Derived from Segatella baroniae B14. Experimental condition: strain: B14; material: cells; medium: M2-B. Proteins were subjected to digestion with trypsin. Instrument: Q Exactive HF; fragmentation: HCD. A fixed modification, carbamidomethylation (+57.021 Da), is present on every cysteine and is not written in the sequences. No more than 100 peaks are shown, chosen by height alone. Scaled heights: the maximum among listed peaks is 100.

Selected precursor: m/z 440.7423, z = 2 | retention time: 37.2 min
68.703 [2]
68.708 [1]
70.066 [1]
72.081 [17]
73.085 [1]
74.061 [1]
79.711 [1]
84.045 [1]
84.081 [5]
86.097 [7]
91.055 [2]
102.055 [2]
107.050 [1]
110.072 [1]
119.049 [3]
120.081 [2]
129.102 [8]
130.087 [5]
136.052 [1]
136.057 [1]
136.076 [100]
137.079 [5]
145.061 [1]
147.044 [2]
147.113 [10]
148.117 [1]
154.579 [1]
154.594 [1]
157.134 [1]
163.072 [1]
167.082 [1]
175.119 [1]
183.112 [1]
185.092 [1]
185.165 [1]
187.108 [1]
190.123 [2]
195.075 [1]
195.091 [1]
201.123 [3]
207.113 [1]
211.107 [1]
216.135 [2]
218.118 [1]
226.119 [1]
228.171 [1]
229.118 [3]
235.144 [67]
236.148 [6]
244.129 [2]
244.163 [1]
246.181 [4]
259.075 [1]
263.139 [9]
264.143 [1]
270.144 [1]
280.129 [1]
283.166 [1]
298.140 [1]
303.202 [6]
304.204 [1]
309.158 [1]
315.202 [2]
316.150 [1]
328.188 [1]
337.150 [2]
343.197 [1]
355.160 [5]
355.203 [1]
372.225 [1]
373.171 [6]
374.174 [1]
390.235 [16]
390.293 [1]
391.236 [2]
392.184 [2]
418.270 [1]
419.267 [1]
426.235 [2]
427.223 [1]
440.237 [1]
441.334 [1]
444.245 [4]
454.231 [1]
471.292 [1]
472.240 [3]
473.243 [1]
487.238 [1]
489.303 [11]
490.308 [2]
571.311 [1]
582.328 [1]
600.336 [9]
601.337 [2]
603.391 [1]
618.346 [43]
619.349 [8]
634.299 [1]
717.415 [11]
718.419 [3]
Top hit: YVEVSGVK [high]
Calculated monoisotopic mass: 879.4702 Da | Precursor error: -0.2 ppm | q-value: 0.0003 | Source protein: alpha-L-rhamnosidase (PBR_1225, D8DV25) | Protein positions: 433-440 | Observed mass: 879.470 Da | Order not shown by the fragments: none
Identified fragments: 72.081 immonium V | 73.085 immonium V isotope | 84.045 immonium E-H2O | 84.081 immonium K-NH3 | 102.055 immonium E | 129.102 y1-H2O+ | 130.087 y1-NH3+ | 136.076 immonium Y | 137.079 immonium Y isotope | 145.061 internal SG | 147.113 y1+ | 148.117 y1+ isotope | 187.108 y4-NH3++ | 201.123 internal VE-CO | 211.107 internal VE-H2O | 226.119 internal VSG-H2O | 228.171 y2-H2O+ | 229.118 internal VE | 235.144 a2+ | 236.148 a2+ isotope | 244.129 internal VSG | 246.181 y2+ | 263.139 b2+ | 264.143 b2+ isotope | 298.140 internal EVS-H2O | 303.202 y3+ | 304.204 y3+ isotope | 316.150 internal EVS | 328.188 internal VEV | 343.197 internal VSGV | 372.225 y4-H2O+ | 373.171 internal EVSG | 374.174 internal EVSG isotope | 390.235 y4+ | 391.236 y4+ isotope | 392.184 b3+ | 471.292 y5-H2O+ | 489.303 y5+ | 490.308 y5+ isotope | 600.336 y6-H2O+ | 601.337 y6-H2O+ isotope | 618.346 y6+ | 619.349 y6+ isotope | 717.415 y7+ | 718.419 y7+ isotope